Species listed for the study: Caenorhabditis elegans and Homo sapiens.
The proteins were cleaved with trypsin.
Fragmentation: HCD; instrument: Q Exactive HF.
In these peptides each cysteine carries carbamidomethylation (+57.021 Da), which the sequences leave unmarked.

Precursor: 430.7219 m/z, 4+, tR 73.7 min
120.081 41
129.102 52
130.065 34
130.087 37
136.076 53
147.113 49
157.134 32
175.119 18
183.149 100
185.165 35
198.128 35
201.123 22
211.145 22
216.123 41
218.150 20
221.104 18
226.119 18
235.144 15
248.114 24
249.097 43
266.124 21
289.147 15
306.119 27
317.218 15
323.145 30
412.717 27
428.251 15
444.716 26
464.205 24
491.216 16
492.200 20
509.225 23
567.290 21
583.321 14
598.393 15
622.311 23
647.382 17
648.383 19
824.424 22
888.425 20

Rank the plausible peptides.
- QHGWLPISAM[+15.9949]HEVAK, 0.99

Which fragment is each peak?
[(129.102, "y1-H2O"), (147.113, "y1"), (249.097, "b2-NH3"), (130.087, "y1-NH3"), (323.145, "b3"), (412.717, "y8-CH4SO++"), (306.119, "b3-NH3"), (444.716, "y8++"), (248.114, "b2-H2O"), (509.225, "b4"), (622.311, "b5"), (824.424, "y8-CH4SO"), (201.123, "y2-NH3"), (266.124, "b2"), (492.200, "b4-NH3"), (888.425, "y8"), (218.150, "y2"), (491.216, "b4-H2O"), (428.251, "y4-H2O"), (317.218, "y3"), (583.321, "y5")]

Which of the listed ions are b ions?
b2, b3, b4 and b5.

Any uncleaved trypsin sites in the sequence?
None.